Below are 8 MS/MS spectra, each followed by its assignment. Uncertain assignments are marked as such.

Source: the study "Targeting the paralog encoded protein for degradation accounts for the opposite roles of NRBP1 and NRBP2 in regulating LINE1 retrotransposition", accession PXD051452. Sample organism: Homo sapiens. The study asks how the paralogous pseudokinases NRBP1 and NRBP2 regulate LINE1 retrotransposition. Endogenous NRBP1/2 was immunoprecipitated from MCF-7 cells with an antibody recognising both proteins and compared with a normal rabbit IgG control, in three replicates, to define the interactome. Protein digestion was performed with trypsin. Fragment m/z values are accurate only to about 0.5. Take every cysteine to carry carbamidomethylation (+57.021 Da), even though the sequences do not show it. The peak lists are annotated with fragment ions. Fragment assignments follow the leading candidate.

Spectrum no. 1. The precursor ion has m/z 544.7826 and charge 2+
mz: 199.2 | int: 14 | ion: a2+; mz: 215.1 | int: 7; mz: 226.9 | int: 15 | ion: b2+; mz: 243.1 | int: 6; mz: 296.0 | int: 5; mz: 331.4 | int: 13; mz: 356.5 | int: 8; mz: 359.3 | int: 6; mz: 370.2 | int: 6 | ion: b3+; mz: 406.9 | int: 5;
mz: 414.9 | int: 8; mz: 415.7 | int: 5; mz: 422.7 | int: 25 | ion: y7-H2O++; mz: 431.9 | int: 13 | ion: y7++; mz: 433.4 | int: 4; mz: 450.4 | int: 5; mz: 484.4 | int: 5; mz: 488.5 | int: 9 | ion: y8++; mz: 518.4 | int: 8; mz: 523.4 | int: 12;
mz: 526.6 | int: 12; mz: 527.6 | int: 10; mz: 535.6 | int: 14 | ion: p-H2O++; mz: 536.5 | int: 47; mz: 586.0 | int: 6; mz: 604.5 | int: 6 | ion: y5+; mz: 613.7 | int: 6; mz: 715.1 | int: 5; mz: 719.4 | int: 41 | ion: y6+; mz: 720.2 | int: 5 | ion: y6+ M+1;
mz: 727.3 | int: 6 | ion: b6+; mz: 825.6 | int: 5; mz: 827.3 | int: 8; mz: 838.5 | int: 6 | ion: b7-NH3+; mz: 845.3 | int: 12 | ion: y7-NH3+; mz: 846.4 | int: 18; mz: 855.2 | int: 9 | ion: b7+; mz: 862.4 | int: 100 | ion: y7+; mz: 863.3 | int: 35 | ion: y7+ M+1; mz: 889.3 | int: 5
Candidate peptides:
1) IIE(me)DQNQSK [fairly confident, 90%]
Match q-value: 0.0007

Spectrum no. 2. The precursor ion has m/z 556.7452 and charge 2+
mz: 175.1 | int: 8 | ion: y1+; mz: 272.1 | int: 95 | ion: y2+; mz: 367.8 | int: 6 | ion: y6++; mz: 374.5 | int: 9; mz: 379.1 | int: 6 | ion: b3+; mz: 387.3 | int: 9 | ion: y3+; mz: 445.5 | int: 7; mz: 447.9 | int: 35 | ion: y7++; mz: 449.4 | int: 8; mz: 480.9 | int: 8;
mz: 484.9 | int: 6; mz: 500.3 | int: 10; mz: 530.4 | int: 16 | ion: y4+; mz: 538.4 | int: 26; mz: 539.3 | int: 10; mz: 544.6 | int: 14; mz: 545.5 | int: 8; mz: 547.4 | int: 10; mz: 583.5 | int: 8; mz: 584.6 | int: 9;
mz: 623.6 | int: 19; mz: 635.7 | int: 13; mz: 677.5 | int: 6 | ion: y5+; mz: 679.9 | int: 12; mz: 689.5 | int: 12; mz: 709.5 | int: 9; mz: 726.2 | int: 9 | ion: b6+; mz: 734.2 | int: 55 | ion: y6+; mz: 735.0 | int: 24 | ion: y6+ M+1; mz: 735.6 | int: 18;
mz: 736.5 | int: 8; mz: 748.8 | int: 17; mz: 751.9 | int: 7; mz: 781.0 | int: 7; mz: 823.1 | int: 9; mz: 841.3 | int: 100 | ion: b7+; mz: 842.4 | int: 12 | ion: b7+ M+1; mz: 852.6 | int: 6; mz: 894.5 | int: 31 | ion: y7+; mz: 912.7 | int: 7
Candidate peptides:
1) AFCGFE(me)DPR [fairly confident, 90%]
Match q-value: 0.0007

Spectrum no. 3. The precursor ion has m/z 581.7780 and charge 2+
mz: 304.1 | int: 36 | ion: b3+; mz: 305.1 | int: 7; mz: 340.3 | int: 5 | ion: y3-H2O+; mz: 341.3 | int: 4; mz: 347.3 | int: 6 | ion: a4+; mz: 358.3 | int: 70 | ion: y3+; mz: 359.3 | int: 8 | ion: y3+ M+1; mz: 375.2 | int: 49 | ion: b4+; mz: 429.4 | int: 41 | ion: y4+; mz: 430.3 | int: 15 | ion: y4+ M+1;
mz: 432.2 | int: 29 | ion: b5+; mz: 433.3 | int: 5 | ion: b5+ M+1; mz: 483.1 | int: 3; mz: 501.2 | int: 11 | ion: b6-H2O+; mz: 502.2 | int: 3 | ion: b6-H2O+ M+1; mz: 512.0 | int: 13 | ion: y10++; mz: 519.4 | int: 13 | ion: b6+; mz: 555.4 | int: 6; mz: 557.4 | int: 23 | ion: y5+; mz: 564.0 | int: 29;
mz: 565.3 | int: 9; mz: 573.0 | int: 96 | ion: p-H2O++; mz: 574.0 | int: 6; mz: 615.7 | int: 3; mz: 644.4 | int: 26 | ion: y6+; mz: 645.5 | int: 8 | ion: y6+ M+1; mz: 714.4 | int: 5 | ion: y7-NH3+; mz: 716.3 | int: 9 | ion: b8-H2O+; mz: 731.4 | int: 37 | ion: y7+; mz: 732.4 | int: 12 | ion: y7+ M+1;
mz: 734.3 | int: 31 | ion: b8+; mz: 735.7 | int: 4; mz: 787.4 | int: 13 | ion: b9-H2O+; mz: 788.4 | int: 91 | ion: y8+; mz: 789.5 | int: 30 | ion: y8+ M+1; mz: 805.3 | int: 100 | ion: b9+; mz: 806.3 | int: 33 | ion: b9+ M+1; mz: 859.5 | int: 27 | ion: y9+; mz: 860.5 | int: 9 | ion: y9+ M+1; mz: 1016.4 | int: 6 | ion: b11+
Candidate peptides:
1) (+26)-GGYAGSSQAPNK [fairly confident, 90%]
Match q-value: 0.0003

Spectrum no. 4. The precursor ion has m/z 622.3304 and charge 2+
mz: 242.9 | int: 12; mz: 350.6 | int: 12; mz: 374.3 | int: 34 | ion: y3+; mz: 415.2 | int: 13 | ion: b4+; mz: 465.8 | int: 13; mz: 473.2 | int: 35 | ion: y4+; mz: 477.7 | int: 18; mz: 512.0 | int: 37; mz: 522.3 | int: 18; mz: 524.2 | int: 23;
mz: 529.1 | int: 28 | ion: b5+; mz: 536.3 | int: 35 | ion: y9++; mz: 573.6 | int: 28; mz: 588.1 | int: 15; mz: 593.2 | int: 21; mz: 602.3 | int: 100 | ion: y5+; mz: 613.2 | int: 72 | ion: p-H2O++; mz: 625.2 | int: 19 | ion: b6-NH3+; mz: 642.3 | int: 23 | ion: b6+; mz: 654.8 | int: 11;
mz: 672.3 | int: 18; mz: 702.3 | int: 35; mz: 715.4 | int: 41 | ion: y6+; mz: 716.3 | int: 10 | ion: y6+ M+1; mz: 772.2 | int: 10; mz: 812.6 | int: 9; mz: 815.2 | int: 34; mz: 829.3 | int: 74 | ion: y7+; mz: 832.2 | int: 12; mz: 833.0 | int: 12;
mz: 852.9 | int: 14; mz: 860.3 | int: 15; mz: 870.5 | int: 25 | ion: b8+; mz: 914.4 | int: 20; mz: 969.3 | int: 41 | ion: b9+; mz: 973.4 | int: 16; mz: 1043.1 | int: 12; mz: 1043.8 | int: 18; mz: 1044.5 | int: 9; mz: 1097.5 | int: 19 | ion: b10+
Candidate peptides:
1) GDVE(me)NIEVVQK [fairly confident, 85%]
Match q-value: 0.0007

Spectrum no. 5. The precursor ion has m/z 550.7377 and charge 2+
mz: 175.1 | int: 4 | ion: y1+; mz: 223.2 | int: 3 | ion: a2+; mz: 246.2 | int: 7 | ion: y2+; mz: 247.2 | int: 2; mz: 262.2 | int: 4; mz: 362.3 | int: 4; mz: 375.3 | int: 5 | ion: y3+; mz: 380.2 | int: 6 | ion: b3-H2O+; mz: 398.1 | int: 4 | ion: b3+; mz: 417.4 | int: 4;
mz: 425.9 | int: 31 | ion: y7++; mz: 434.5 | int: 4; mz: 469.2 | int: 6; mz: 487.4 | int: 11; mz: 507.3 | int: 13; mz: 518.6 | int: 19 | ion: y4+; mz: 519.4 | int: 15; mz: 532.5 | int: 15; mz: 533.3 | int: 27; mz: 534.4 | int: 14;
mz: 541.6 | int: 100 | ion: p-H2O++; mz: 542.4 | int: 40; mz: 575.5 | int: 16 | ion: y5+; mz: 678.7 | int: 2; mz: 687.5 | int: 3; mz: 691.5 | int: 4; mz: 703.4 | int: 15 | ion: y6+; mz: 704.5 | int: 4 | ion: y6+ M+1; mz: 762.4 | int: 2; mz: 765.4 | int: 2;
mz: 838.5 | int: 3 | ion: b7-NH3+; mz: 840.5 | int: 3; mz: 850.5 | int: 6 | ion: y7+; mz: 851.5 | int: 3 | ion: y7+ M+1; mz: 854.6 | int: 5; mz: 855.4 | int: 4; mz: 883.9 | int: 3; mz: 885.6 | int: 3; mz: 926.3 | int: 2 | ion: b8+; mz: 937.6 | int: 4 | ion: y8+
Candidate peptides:
1) YSM(ox)QGE(me)EAR [leaning, 80%]
2) YSM(ox)QGEE(me)AR [doubtful, 5%]
Positional isomers that this scan does not fully resolve.

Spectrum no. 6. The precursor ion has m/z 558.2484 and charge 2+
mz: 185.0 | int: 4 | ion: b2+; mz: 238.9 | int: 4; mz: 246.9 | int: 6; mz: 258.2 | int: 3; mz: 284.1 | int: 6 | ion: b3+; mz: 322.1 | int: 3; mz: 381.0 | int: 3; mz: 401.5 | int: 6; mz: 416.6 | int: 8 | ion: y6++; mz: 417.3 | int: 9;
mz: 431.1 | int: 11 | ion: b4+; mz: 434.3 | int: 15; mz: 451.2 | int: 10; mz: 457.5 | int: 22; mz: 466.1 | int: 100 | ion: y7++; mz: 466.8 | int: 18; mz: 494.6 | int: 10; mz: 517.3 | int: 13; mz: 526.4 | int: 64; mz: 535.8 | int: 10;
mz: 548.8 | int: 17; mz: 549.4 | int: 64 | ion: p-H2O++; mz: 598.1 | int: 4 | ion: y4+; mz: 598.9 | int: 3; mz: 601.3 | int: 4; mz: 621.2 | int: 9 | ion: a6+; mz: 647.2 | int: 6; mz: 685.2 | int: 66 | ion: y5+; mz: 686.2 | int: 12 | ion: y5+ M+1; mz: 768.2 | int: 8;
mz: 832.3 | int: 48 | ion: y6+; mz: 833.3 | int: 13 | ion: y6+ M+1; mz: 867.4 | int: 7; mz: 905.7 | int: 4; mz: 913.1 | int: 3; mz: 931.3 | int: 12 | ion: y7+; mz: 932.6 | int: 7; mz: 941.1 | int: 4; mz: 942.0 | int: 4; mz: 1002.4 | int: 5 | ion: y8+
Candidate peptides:
1) LAVM(ox)SMEM(diox)R [tentative, 50%]
2) LAVM(ox)SM(diox)EMR [tentative, 40%]
Positional isomers that this scan does not fully resolve.

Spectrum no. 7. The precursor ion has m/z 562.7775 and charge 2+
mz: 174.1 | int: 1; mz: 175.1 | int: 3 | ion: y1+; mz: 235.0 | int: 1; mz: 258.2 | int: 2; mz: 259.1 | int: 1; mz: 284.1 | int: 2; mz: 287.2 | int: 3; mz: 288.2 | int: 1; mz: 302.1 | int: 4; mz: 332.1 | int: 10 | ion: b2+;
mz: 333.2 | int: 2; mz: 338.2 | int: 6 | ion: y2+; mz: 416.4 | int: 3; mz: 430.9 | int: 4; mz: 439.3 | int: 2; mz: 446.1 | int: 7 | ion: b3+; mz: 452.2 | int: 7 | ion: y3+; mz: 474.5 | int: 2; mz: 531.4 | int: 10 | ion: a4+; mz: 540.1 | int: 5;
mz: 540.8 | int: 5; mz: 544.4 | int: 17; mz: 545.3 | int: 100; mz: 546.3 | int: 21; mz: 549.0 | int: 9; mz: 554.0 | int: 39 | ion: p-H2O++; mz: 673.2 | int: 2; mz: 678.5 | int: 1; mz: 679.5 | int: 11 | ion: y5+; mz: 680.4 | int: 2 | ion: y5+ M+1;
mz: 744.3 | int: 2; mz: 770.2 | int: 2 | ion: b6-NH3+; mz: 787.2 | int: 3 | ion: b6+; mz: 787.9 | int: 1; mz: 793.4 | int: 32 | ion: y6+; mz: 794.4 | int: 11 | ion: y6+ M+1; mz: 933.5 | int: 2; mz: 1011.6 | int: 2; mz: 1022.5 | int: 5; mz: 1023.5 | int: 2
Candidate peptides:
1) LW(diox)NLNNYR [fairly confident, 90%]
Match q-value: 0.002

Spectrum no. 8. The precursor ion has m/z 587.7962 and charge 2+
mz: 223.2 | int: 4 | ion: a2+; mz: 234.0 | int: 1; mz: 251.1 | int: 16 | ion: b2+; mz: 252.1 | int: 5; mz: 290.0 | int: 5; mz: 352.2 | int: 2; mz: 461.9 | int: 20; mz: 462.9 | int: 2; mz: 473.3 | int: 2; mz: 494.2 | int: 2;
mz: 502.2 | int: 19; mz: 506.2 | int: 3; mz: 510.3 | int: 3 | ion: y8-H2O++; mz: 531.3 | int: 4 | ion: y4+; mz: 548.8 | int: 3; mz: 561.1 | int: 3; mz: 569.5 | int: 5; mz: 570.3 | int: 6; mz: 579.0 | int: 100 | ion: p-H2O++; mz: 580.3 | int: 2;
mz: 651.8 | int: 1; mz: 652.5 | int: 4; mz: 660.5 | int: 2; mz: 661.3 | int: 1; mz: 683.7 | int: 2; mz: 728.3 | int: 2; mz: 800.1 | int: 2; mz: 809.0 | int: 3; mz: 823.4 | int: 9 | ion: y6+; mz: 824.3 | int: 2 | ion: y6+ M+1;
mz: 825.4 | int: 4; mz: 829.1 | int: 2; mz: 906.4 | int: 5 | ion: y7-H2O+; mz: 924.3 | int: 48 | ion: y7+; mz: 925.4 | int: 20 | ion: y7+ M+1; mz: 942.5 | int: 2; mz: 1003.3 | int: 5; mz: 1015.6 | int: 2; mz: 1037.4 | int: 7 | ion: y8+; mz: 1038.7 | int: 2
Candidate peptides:
1) HLTYENVE(me)R [leaning, 80%]
2) HLTYE(me)NVER [doubtful, 5%]
Positional isomers that this scan does not fully resolve.